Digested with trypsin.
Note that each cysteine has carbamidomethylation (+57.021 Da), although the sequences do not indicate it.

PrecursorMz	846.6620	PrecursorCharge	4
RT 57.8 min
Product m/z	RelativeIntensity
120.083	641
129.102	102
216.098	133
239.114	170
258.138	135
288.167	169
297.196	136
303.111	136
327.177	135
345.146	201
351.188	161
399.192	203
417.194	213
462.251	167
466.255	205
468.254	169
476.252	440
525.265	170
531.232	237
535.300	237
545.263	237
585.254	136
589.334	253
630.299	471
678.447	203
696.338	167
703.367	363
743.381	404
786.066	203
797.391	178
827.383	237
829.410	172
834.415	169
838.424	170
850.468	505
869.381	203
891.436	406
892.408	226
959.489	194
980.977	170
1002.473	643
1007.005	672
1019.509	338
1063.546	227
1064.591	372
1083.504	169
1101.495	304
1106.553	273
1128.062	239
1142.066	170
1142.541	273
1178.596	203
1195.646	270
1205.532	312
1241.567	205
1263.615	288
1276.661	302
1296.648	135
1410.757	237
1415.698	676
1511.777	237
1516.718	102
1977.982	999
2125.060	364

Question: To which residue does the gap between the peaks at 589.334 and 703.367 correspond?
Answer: Taking the difference yields 114.033, in agreement with asparagine (N), residue mass 114.043.

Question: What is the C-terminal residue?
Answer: K (lysine).

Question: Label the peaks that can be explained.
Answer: 120.083 (imm F) | 129.102 (y1-H2O) | 239.114 (int. HT) | 258.138 (y2-NH3) | 303.111 (int. ACA) | 462.251 (int. PAGVH) | 476.252 (y5) | 525.265 (int. PIGEQ) | 589.334 (y6) | 630.299 (b6) | 703.367 (y7) | 743.381 (b7) | 827.383 (y16(2+)) | 834.415 (y8) | 891.436 (y9) | 980.977 (y20-NH3(2+)) | 1002.473 (b10) | 1019.509 (y10) | 1083.504 (b11-H2O) | 1101.495 (b11) | 1106.553 (y22(2+)) | 1142.066 (y23(2+)) | 1205.532 (y12) | 1241.567 (b13-H2O) | 1415.698 (y14) | 1516.718 (y15) | 1977.982 (y20) | 2125.060 (y21)

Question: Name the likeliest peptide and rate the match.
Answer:
  VLDACALGSDVASFPAGVHTPIGEQGMNLSGGQK, 99%

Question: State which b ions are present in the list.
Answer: b6, b7, b10 and b11.